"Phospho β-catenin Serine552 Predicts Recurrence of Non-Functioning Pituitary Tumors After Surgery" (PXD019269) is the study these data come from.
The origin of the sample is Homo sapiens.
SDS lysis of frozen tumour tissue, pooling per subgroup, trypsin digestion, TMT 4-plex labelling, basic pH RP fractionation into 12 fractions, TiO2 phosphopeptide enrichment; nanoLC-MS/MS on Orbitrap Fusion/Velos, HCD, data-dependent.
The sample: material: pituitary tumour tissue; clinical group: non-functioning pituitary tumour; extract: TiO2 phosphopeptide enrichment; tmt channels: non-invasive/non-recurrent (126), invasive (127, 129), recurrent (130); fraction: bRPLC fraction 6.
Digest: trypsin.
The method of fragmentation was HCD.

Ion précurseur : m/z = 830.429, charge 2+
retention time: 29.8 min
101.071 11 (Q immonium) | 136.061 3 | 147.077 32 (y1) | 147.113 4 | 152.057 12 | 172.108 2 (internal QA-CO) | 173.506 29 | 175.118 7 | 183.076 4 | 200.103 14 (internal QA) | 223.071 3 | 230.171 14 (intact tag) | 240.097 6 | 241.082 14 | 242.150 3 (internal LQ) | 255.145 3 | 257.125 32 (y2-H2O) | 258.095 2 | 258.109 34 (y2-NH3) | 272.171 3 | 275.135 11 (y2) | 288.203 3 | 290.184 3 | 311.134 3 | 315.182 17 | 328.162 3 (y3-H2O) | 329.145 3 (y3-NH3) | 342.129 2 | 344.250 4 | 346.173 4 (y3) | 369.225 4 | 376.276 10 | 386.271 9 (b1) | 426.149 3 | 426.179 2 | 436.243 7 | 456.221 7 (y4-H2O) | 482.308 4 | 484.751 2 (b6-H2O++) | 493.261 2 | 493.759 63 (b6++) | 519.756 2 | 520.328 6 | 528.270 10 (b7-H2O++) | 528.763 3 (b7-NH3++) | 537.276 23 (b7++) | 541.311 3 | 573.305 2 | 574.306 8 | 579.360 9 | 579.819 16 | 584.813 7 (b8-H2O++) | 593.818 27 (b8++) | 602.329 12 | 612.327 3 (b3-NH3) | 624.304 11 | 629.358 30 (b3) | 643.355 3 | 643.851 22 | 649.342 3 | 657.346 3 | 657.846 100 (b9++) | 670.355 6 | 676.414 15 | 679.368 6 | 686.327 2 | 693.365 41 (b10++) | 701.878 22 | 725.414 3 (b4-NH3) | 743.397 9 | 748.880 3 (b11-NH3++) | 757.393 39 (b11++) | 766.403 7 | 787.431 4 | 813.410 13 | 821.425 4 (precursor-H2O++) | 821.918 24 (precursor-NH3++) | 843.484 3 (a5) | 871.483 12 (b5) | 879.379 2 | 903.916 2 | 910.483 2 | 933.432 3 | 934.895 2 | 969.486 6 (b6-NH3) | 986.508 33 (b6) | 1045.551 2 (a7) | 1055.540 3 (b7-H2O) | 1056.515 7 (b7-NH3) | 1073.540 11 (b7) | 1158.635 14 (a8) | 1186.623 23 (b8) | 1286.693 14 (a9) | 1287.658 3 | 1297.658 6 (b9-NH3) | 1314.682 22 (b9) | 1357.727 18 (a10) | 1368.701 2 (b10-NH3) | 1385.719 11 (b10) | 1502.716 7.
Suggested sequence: (tmt)-RQDLEDSLQAQQ, almost certain, 99%
Modified residues: a TMT 6/10/11-plex tag on the N-terminus | Explained intensity: 68% | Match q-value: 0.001 | From protein: Spectrin alpha chain, non-erythrocytic 1 (SPTAN1, Q13813) | Protein's organism: Homo sapiens | Precursor neutral mass: 1658.843 Da | Termini: one end was not made by the enzyme | Order taken from the database: Q2-D3, L4-E5